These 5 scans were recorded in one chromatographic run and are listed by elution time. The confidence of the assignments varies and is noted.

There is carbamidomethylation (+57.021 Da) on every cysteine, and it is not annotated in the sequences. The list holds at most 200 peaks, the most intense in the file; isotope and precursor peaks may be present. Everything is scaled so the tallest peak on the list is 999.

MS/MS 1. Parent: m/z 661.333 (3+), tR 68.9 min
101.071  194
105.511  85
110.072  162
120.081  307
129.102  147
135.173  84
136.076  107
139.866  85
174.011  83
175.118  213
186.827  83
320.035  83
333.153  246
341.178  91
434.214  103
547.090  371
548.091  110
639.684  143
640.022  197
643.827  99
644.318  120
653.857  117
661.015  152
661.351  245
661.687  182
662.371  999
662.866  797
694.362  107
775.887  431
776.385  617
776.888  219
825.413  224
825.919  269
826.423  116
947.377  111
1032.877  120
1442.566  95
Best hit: FGQVYTEAK[Glutaryl]RPPGFDR
ID confidence: 0.30
Interpreted peaks:
mz,ion
101.071,imm. Q
120.081,imm. F
136.076,imm. Y
175.118,y1
333.153,b3
643.827,y10++
694.362,y11++
775.887,y12++
776.385,y12++ isotope
776.888,y12++ 2nd isotope
825.413,y13++
825.919,y13++ isotope
826.423,y13++ 2nd isotope

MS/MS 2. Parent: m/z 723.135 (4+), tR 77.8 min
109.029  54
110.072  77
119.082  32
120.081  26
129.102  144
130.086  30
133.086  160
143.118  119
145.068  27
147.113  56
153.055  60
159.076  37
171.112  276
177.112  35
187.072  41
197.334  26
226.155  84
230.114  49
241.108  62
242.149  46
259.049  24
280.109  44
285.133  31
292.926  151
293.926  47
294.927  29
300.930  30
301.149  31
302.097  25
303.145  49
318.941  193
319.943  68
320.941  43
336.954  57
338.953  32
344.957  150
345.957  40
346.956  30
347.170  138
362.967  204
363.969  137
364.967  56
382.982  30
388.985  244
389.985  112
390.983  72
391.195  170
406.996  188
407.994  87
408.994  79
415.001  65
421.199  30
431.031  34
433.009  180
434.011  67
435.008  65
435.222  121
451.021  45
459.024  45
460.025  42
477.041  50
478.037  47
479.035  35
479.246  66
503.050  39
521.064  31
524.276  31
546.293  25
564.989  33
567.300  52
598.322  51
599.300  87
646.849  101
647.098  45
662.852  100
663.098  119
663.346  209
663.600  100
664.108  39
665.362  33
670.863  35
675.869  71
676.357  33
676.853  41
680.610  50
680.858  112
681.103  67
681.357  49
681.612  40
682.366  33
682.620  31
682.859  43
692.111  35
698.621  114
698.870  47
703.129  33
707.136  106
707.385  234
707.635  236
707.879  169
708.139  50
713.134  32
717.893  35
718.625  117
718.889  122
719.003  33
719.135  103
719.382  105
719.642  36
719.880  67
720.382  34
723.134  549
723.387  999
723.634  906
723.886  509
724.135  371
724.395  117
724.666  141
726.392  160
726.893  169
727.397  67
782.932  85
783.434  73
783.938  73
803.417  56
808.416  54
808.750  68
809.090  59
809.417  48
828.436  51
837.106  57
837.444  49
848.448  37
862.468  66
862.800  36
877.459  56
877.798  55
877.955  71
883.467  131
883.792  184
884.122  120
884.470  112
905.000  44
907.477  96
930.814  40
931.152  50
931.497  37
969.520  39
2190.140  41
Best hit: VAAPKHW[Dioxidation]M[Oxidation]LDKLTGVFAPRPSTGPHK
ID confidence: 0.30
Interpreted peaks:
mz,ion
110.072,imm. H
120.081,imm. F
129.102,y1-H2O
130.086,y1-NH3
143.118,a2
147.113,y1
171.112,b2
242.149,b3
564.989,y16+++
662.852,y23++++
663.098,y23++++ isotope
663.346,b11++
675.869,y13++
680.610,y24++++
680.858,y24++++ isotope
681.103,y24++++ 2nd isotope
681.357,y24++++ 3rd isotope
707.136,precursor-CH4SO++++
707.385,precursor-CH4SO++++ isotope
707.635,precursor-CH4SO++++ 2nd isotope
707.879,precursor-CH4SO++++ 3rd isotope
718.625,precursor-H2O++++
718.889,precursor-NH3++++
719.135,precursor-NH3++++ isotope
719.382,precursor-NH3++++ 2nd isotope
723.134,precursor++++
723.387,precursor++++ isotope
723.634,precursor++++ 2nd isotope
723.886,precursor++++ 3rd isotope
726.392,y14++
726.893,y14++ isotope
727.397,y14++ 2nd isotope
782.932,y15++
783.434,y15++ isotope
783.938,y15++ 2nd isotope
808.416,y21+++
808.750,y21+++ isotope
809.090,y21+++ 2nd isotope
837.106,b23+++
837.444,b23+++ isotope
848.448,b15++
883.467,y23+++
930.814,y25+++
931.152,y25+++ isotope

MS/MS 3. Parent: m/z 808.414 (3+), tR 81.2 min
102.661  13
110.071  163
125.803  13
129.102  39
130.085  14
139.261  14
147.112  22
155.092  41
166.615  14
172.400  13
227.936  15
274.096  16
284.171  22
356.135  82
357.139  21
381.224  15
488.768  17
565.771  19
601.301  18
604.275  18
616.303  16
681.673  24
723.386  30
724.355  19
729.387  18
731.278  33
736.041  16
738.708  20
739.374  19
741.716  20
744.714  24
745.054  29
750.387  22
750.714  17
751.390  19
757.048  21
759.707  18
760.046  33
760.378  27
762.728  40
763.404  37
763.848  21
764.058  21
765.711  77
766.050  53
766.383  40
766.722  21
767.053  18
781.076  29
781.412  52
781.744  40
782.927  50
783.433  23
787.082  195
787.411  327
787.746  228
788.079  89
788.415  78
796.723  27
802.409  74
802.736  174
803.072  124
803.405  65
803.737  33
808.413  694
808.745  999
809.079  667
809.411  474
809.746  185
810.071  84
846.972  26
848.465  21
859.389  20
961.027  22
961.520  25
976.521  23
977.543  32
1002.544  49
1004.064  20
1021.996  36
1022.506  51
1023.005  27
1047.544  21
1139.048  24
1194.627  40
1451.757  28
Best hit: HW[Dioxidation]M[Oxidation]LDKLTGVFAPRPSTGPHK
ID confidence: 0.90
Bonds covered: 14 of 20 | Residues the ladder does not order: L4-D5, T8-G9, P13-R14, P15-G18
Interpreted peaks:
mz,ion
110.071,imm. H
129.102,y1-H2O
130.085,y1-NH3
147.112,y1
284.171,y2
356.135,b2
357.139,b2 isotope
381.224,y3
488.768,y9++
565.771,b9++
723.386,y7
724.355,b12++
731.278,b5
762.728,y20+++
782.927,y15++
783.433,y15++ isotope
787.082,precursor-CH4SO+++
787.411,precursor-CH4SO+++ isotope
787.746,precursor-CH4SO+++ 2nd isotope
788.079,precursor-CH4SO+++ 3rd isotope
802.409,precursor-H2O+++
802.736,precursor-NH3+++
803.072,precursor-NH3+++ isotope
803.405,precursor-NH3+++ 2nd isotope
803.737,precursor-NH3+++ 3rd isotope
808.413,precursor+++
808.745,precursor+++ isotope
809.079,precursor+++ 2nd isotope
809.411,precursor+++ 3rd isotope
846.972,y16++
859.389,b6
961.027,y18++
976.521,y9
1021.996,b18++
1022.506,b18++ isotope
1023.005,b18++ 2nd isotope
1047.544,y10
1139.048,b20++
1194.627,y11
1451.757,y14

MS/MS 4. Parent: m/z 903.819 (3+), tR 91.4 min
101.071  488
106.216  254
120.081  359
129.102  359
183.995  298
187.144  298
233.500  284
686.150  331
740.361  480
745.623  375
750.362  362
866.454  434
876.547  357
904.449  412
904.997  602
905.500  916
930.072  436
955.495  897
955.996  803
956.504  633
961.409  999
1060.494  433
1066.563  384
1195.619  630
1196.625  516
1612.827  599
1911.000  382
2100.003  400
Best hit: LGQSVTTIPTVGFNVETVTYK[Glutaryl]NVK
ID confidence: 0.35
Interpreted peaks:
mz,ion
101.071,imm. Q
120.081,imm. F
129.102,y1-H2O
866.454,y6
955.495,y16++
955.996,y16++ isotope
956.504,y16++ 2nd isotope
1066.563,y8
1195.619,y9
1196.625,y9 isotope
1612.827,y13

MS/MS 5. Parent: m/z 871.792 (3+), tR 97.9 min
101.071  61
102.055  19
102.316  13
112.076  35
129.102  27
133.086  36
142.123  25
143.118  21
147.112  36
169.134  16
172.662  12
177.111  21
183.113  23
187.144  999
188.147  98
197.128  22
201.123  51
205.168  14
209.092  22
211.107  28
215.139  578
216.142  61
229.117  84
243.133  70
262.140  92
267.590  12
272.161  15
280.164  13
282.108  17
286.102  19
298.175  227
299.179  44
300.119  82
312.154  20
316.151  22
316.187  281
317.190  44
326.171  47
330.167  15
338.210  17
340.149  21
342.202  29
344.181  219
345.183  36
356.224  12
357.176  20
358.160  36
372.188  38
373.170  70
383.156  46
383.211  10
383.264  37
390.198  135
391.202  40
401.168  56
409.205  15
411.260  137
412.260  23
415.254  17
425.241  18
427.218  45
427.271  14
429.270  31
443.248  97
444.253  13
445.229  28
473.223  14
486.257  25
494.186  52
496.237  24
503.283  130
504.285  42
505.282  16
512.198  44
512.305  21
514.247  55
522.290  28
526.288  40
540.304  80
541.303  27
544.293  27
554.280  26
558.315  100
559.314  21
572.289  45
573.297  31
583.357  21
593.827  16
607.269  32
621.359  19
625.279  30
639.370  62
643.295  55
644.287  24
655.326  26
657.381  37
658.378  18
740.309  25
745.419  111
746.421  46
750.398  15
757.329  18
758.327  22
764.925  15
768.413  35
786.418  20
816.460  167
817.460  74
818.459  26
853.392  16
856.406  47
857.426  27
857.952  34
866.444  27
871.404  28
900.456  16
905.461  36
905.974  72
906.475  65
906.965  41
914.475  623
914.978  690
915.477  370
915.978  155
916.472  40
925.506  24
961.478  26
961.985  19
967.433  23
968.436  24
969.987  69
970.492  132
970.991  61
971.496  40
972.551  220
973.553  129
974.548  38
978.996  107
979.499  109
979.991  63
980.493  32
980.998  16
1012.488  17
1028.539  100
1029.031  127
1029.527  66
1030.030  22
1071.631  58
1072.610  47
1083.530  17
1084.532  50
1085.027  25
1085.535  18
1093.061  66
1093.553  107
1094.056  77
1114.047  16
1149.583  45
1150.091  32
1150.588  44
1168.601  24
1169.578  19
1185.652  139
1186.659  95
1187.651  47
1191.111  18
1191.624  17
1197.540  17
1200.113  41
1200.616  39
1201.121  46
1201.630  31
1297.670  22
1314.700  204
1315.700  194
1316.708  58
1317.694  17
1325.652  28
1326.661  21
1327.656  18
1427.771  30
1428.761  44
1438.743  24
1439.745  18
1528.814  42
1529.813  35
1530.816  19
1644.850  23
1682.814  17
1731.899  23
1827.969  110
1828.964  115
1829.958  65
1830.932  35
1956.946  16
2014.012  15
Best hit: LSLSNMHTAQLELTQANLQKEK[GG] as its M+2 isotope
ID confidence: 0.25
Interpreted peaks:
mz,ion
101.071,imm. Q
102.055,imm. E
183.113,b2-H2O
201.123,b2
372.188,y2-H2O
373.170,y2-NH3
390.198,y2
391.202,y2 isotope
764.925,y12++
905.974,y15-H2O++
906.475,y15-H2O++ isotope
1083.530,b10
1084.532,b10 isotope
1085.535,b10 2nd isotope
1149.583,y19++
1150.091,y19++ isotope
1150.588,y19++ 2nd isotope
1325.652,b12
1326.661,b12 isotope
1327.656,b12 2nd isotope
1438.743,b13
1439.745,b13 isotope
1528.814,y12
1529.813,y12 isotope
1530.816,y12 2nd isotope

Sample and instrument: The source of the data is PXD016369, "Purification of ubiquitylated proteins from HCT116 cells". Species of origin: Homo sapiens. Urea lysis with bortezomib; ubiquitylated proteins captured with biotinylated TR-TUBE and streptavidin beads, trypsin digestion, K-ε-GG antibody enrichment of di-Gly peptides, SDB/GC desalting; label-free LC-MS/MS on Q Exactive. Sample details: strain: HCT116; material: cells; health: colon carcinoma; treatment: untreated; dose: 0 M; time: 0 min; extract: di-Gly peptide enrichment of TUBE-captured ubiquitylated proteins. Peptides were produced with trypsin as the protease. Acquisition was done on Q Exactive.